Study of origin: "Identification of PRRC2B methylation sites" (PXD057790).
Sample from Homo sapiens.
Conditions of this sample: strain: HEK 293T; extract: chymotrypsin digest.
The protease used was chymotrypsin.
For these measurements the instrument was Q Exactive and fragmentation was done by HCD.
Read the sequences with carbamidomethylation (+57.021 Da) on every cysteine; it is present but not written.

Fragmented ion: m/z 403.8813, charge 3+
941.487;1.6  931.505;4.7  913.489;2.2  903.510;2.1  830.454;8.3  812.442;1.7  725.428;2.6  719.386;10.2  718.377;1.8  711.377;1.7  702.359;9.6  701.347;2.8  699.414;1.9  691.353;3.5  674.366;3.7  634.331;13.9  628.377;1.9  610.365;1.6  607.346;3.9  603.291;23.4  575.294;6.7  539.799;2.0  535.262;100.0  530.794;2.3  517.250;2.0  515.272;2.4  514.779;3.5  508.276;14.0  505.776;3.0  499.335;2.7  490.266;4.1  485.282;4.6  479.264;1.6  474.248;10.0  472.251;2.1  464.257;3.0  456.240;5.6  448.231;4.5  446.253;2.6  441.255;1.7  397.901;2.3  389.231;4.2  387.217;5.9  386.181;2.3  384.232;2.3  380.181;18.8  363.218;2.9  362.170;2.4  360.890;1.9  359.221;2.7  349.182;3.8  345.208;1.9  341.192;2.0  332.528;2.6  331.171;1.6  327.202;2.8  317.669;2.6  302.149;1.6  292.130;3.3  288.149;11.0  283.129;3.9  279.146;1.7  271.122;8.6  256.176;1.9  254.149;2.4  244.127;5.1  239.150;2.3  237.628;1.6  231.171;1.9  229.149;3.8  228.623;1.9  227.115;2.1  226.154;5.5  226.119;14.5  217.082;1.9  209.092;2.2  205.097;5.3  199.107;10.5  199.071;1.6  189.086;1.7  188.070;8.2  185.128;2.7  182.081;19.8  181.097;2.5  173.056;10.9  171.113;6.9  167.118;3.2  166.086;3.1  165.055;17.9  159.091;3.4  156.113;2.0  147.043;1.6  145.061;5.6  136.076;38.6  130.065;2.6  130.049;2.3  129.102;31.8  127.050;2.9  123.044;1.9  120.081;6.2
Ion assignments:
182.081: y1
283.129: y2
380.181: y3
508.276: y4
607.346: y5
539.799: y9++
288.149: b2
387.217: b3
474.248: b4
237.628: b4++
603.291: b5
302.149: b5++
702.359: b6
830.454: b7
464.257: b8++
514.779: b9++
362.170: y3-H2O
490.266: y4-H2O
718.377: y6-H2O
530.794: y9-H2O++
271.122: b2-NH3
456.240: b4-H2O
228.623: b4-H2O++
812.442: b7-H2O
505.776: b9-H2O++
359.221: a3
446.253: a4
575.294: a5
674.366: a6
327.202: internal KPT
472.251: internal RVSE
136.076: imm(Y)
ID: MRVSEVKPTY
Confidence: 0.99
Mods: none; Precursor error: -0.2 ppm; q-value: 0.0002; From protein: Transcriptional activator protein Pur-alpha (PURA, Q00577); Protein positions: 244-253; Taxon: Homo sapiens; Observed mass: 1208.622 Da; Stretches of unproven order: none